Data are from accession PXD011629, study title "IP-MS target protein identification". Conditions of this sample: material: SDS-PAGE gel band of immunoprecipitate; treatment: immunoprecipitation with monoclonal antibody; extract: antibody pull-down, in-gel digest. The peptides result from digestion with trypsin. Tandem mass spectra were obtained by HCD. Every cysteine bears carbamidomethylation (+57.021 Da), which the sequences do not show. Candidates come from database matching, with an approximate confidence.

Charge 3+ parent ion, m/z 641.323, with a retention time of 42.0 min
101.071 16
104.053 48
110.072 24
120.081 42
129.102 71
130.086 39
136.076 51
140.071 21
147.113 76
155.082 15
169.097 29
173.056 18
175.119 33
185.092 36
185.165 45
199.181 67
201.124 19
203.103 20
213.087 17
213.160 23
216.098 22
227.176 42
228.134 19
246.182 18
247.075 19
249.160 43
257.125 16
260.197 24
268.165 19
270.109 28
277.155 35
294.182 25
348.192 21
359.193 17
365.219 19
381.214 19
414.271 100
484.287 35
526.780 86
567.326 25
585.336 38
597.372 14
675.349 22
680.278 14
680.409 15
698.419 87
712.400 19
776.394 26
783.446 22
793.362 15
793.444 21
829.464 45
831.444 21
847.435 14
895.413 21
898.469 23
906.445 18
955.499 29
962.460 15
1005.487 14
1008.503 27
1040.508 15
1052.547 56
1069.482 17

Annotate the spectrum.
101.071  immonium Q
104.053  immonium M
129.102  y1-H2O
130.086  y1-NH3
147.113  y1
169.097  b2-NH3
246.182  y2
257.125  int. GQA
268.165  int. PAV
414.271  y4
484.287  b5
567.326  b6-H2O
585.336  b6
675.349  y6
680.409  b7-H2O
698.419  b7
712.400  y7-CH4SO
776.394  y7
829.464  b8
847.435  y8
898.469  y9-CH4SO
962.460  y9

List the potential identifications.
KGQAVTLMMDATNM[Oxidation]PAVK - very strong

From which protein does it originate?
Squalene synthase (FDFT1, P37268, Homo sapiens), residues 318 to 335.

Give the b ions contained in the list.
b5, b6, b7 and b8.